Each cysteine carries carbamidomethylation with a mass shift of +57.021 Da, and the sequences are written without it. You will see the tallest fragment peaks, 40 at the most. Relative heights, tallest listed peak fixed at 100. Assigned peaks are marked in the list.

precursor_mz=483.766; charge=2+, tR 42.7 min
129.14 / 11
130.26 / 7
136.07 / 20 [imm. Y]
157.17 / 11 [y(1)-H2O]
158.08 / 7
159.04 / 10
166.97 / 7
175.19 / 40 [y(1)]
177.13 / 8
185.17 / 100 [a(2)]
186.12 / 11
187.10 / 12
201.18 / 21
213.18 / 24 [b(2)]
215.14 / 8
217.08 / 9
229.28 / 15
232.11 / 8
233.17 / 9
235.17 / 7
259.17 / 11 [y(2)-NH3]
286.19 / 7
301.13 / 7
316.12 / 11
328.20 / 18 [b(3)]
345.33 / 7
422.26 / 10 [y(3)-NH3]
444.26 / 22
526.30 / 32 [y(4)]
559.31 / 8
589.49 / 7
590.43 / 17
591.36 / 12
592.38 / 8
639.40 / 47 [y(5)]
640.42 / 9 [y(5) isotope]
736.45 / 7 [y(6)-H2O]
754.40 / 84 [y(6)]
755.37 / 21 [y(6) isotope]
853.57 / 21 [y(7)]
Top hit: LVDLSYTR 99%
PTMs: none | Formula: C43H71N11O14 | Calculated mass: 965.5182 Da | Share of listed intensity explained: 64% | Bonds covered: 5 of 7 | Source protein: Transcription-repair-coupling factor (mfd, A0R3C5) | Observed mass: 965.517 Da | Residues whose order the peaks leave open: S5-T7

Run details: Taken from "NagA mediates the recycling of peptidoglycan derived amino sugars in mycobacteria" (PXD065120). The sample was sourced from Mycolicibacterium smegmatis. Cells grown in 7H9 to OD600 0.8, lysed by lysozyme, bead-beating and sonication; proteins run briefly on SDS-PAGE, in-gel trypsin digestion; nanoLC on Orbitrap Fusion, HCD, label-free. Recorded for this sample: material: whole cells; medium: Middlebrook 7H9; time: mid-exponential phase (OD600 0.8); genotype: wild type. enzyme=trypsin. The data come from Orbitrap Fusion. Fragment m/z values are accurate only to about 0.5.